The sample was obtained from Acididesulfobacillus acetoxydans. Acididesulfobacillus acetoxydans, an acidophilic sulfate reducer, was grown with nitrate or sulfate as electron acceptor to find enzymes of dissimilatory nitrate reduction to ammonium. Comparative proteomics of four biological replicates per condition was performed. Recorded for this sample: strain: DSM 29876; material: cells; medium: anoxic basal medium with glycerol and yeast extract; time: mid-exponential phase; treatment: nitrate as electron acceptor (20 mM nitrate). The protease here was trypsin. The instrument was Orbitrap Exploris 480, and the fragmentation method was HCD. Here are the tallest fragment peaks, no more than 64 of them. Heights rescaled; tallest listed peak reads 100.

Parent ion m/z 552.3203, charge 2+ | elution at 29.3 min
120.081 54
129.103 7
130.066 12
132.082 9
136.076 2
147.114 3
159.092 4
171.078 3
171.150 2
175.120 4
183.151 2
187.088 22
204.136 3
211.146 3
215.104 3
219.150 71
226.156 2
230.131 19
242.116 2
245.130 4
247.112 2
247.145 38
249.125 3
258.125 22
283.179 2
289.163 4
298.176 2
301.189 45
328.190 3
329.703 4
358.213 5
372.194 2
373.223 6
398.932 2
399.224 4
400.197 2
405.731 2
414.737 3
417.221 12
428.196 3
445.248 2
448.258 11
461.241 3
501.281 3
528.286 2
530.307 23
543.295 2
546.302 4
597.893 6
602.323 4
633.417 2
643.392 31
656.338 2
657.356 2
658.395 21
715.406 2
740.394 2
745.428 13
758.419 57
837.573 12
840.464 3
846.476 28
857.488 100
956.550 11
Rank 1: FVVDLLQNR (prob. 99%)
Molecular formula: C50H82N14O14
Calculated monoisotopic mass: 1102.6135 Da
Precursor mass error: +11.4 ppm
Protein match: L-aspartate oxidase (DEACI_0555, A0A8S0WVX0)
Observed mass: 1102.626 Da
Residues the ladder does not order: none
Ion assignments: 175.120 = y1, 289.163 = y2, 417.221 = y3, 530.307 = y4, 643.392 = y5, 758.419 = y6, 857.488 = y7, 956.550 = y8, 247.145 = b2, 461.241 = b4, 400.197 = y3-NH3, 840.464 = y7-NH3, 219.150 = a2, 215.104 = internal-VD, 328.190 = internal-VDL, 120.081 = F immonium
Likely also present: AWTSPLFPGK [z=2] - 147.114 = y1, 204.136 = y2, 258.125 = b2, 301.189 = y3, 448.258 = y4, 656.338 = b6, 658.395 = y6, 745.428 = y7, 846.476 = y8